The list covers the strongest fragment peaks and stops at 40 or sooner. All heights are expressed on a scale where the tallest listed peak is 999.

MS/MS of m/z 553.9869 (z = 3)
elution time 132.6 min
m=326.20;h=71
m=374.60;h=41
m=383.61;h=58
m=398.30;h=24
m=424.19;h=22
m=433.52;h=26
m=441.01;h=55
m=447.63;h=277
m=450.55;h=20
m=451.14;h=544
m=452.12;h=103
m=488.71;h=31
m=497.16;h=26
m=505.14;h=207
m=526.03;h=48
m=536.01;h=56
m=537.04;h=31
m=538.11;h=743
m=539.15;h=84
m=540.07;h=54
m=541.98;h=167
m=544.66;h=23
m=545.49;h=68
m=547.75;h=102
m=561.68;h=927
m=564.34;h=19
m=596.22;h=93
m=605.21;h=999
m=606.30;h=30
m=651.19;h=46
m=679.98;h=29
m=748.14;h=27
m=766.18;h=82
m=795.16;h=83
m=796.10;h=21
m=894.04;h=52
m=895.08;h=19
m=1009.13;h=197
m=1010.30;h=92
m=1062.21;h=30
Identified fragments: 451.14 -> y1 +K[TMTpro] | 538.11 -> y2 +S | 651.19 -> y3 +L | 326.20 -> y3++ | 766.18 -> y4 +D | 383.61 -> y4++ | 679.98 -> b3 +[TMTpro]-FVE | 795.16 -> b4 +D | 447.63 -> b5++ +V | 1009.13 -> b6 +D | 505.14 -> b6++ | 561.68 -> b7++ +L | 374.60 -> y4-H2O++ | 596.22 -> b8-H2O++ or y8-NH3++ | 605.21 -> b8++ or y8++ | 547.75 -> prec-H2O+++ | 539.15 -> y2 isotope | 796.10 -> b4 isotope | 1010.30 -> b6 isotope
Peptide call: [TMTpro]-FVEDVDLSK[TMTpro] (99%)
PTMs: a TMTpro tag on the N-terminus and a TMTpro tag on K9
Elemental formula: C63[13C]14H124N12[15N]4O23
Calculated monoisotopic mass: 1658.9376 Da
Intensity explained: 83%
Bond coverage: 6 of 8
Observed mass: 1658.939 Da

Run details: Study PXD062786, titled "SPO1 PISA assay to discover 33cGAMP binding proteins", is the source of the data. Species: Bacillus phage SPO1. Recorded for this sample: material: phage-infected cell lysate; extract: soluble protein after heat treatment (PISA); multiplexed conditions: buffer control, 3′3′-cGAMP 200 µM, 3′3′-cGG 200 µM; heat gradient 48–58 °C. Digestion: trypsin. How were the spectra acquired? On Orbitrap Eclipse, using CID. Expect fragment mass errors of up to 0.5 m/z.